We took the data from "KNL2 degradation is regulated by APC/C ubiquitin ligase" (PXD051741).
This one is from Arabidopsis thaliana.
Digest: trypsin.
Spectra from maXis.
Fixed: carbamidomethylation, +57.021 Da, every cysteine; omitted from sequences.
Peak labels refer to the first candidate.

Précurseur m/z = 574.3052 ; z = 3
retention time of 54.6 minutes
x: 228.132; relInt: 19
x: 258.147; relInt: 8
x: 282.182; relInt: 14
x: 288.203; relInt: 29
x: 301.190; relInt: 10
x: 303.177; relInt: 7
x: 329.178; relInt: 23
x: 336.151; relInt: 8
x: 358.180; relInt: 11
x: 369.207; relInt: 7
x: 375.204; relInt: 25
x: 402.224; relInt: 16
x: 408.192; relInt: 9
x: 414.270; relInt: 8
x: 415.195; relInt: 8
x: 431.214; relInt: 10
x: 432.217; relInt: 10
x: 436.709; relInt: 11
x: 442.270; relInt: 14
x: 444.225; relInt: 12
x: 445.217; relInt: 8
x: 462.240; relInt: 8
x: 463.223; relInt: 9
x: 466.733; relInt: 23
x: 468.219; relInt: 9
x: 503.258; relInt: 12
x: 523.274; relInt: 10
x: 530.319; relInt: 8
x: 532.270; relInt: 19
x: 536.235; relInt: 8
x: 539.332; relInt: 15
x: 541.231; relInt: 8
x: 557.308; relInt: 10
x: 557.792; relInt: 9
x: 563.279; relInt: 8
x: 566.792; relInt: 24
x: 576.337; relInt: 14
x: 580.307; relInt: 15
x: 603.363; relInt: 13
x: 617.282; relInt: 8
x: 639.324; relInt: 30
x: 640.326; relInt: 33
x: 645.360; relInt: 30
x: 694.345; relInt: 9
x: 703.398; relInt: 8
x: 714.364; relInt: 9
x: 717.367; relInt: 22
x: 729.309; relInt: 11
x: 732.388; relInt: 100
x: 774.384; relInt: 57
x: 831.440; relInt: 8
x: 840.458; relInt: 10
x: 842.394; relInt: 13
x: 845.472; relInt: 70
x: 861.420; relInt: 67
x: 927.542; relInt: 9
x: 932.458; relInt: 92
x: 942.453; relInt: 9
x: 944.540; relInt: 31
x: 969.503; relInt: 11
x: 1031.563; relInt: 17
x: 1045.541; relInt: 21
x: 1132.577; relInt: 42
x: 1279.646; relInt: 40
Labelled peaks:
- y4, 580.307
- y5, 717.367
- y6, 774.384
- y7, 861.420
- y7(2+), 431.214
- y8, 932.458
- y8(2+), 466.733
- y9, 1045.541
- y9(2+), 523.274
- y10, 1132.577
- y10(2+), 566.792
- y11, 1279.646
- y11(2+), 640.326
- b3, 329.178
- b4, 442.270
- y4-NH3, 563.279
- y10-H2O(2+), 557.792
- a3, 301.190
- a4, 414.270
- int IN, 228.132
- int NIF, 375.204
Peptide candidates:
#1 TINIFSIASGHLYER (confidence 99%)
Backbone bonds with an ion: 9 of 14; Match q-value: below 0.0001; Order taken from the database: T1-N3, L12-R15
Probable co-eluting peptide: LSVLSLEDLR, charge 2, m/z 572.83; its peaks: y2 288.203, y4 532.270, y5 645.360, y6 732.388, y7 845.472, y8 944.540